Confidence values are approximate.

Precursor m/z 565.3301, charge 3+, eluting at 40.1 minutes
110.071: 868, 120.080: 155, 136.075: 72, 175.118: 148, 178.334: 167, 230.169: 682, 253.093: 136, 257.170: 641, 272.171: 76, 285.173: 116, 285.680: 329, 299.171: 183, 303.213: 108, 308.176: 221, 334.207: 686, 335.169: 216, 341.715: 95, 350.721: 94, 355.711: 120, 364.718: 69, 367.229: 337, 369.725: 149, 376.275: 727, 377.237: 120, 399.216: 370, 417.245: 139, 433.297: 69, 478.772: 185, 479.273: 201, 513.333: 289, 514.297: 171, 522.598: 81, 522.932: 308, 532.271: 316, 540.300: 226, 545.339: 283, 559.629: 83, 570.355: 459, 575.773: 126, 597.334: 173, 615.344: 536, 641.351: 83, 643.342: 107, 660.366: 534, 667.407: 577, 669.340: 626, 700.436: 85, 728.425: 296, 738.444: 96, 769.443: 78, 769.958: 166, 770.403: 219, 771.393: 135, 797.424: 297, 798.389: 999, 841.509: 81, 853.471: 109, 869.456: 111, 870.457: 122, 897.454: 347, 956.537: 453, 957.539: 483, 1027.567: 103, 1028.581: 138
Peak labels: y1 376.28, y2 513.33, y2^2 257.17, y3 570.36, y3^2 285.68, y4 667.41, y4^2 334.21, y5 738.44, y5^2 369.73, y6 853.47, b1 367.23, b2 514.30, b3 615.34, b3^2 308.18, b4 728.43, b4^2 364.72, b5 841.51, b6 956.54, b6^2 478.77, b7 1027.57, b3-18 597.33, b3-18^2 299.17, b4-18^2 355.71, a4 700.44, immonium H 110.07, immonium F 120.08, cleaved tag 230.17, b6^2 M+1 479.27, b6 M+1 957.54
Suggested sequence: (tmt)-HFTILDAPGHK(tmt)
Probability correct: 99%
Not ruled out: -
Chemical formula: C73[13C]8H126N18[15N]2O19; Precursor error: -1.9 ppm; Share of listed intensity explained: 56%; Backbone bonds with an ion: 10 of 10; Order taken from the database: none

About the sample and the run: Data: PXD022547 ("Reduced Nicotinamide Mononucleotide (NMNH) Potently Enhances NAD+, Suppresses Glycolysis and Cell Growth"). The sample originates from Homo sapiens. Conditions of this sample: material: cultured cells. The peptides come from proteins digested with trypsin. Acquisition details: instrument Orbitrap Fusion Lumos, fragmentation HCD.